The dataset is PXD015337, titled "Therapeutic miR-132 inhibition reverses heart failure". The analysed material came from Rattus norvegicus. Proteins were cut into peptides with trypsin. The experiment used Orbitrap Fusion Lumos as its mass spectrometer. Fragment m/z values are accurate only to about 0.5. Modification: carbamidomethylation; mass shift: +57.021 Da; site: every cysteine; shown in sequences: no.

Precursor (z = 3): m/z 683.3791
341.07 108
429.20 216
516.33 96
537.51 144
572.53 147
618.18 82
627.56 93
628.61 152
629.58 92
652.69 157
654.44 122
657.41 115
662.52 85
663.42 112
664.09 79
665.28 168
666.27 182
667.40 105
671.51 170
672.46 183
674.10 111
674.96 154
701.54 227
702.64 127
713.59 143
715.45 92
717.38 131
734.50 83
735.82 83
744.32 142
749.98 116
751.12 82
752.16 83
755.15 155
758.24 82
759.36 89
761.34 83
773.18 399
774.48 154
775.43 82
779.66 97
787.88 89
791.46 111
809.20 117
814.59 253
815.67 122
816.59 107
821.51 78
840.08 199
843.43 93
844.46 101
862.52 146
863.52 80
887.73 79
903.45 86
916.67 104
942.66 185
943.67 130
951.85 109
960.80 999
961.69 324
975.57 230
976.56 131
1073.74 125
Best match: KNQYQEALMQLEAILKK
Estimated confidence: confident, 99%
Elemental formula: C91H154N24O27S
Share of listed intensity explained: 41%
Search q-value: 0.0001
Source protein: Cytochrome P450 20A1 (Cyp20a1, Q6P7D4)
Protein positions: 221-237
Precursor neutral mass: 2047.115 Da
Order taken from the database: N2-Y4, Q5-E6, A13-L15
Identified fragments: 516.33 [b4-H2O], 537.51 [y9++], 572.53 [y5], 701.54 [y6], 702.64 [y6 13C], 758.24 [y13++], 774.48 [b13++ or b6-NH3], 791.46 [b6], 814.59 [y7], 815.67 [y7 13C], 844.46 [b7-H2O], 862.52 [b7], 863.52 [b7 13C], 887.73 [b15++], 942.66 [y8], 943.67 [y8 13C], 951.85 [b16++ or y16-H2O++], 960.80 [y16++], 975.57 [b8], 976.56 [b8 13C], 1073.74 [y9]